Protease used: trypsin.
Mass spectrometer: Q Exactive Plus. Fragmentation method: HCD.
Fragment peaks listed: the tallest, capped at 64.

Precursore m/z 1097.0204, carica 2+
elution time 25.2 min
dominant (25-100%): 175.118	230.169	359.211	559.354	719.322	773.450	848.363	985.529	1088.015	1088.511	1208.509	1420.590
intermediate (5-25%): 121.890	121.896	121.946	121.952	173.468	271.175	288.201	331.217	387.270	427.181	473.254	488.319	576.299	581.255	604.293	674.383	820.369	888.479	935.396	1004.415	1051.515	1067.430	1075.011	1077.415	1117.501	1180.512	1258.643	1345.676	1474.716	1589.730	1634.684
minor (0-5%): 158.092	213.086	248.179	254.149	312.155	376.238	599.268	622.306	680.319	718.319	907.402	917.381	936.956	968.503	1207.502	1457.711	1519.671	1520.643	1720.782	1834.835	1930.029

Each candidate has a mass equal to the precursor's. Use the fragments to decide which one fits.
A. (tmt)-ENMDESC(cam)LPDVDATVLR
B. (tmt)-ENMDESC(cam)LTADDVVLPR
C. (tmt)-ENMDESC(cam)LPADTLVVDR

A
Matches (b and y ions) = 24 for A, 15 for B and 16 for C.

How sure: 99%
Ion assignments: y1-NH3 at 158.092, y1 at 175.118, PD internal at 213.086, whole tag at 230.169, y2-NH3 at 271.175, y2 at 288.201, PDV internal at 312.155, a1 at 331.217, b1 at 359.211, y3 at 387.270, PDVD internal at 427.181, b2 at 473.254, y4 at 488.319, y5 at 559.354, a3 at 576.299, PDVDAT internal at 599.268, b3 at 604.293, y6 at 674.383, b4 at 719.322, y7 at 773.450, a5 at 820.369, b5 at 848.363, y8 at 888.479, a6 at 907.402, b6-H2O at 917.381, b6 at 935.396, y9-NH3 at 968.503, y9 at 985.529, b7-H2O at 1077.415, p-H2O++ at 1088.015, p-NH3++ at 1088.511, a8 at 1180.512, b8 at 1208.509, y11 at 1258.643, y12 at 1345.676, b10 at 1420.590, y13 at 1474.716, y14 at 1589.730, b12 at 1634.684, y15 at 1720.782, y16 at 1834.835